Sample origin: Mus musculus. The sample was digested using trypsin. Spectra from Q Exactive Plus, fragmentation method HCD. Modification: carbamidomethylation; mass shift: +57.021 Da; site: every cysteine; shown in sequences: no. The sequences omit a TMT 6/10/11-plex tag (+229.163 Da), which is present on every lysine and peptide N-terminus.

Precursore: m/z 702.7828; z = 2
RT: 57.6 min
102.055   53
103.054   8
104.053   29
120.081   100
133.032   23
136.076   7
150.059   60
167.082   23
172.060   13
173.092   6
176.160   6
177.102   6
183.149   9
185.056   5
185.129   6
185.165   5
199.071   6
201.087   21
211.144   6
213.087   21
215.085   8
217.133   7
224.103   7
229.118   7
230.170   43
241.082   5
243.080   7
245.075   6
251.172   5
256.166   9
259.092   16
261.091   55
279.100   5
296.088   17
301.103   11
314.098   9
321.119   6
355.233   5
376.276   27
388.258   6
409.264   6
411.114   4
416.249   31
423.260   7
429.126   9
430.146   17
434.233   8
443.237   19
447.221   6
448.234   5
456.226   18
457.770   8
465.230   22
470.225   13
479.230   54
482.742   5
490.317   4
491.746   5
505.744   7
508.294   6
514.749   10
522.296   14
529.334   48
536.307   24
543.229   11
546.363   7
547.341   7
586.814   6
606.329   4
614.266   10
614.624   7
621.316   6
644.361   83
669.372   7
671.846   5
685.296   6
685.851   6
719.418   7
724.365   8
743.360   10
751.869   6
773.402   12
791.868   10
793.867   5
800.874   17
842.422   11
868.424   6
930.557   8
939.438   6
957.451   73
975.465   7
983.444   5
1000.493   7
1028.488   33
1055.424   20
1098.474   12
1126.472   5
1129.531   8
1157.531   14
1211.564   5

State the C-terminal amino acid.
That is methionine (M).

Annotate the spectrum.
| m/z | ion |
|---|---|
| 102.055 | immonium E |
| 104.053 | immonium M |
| 150.059 | y1 |
| 230.170 | tag ion |
| 261.091 | y2-H2O |
| 279.100 | y2 |
| 388.258 | a1 |
| 416.249 | b1 |
| 529.334 | b2 |
| 644.361 | b3 |
| 773.402 | b4 |
| 842.422 | b5-H3PO4 |
| 957.451 | b6-H3PO4 |
| 1028.488 | b7-H3PO4 |
| 1055.424 | b6 |
| 1098.474 | a7 |
| 1126.472 | b7 |
| 1157.531 | b8-H3PO4 |

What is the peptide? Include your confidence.
1. WLDES[+79.9663]DAEM (99%)

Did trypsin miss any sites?
No, none.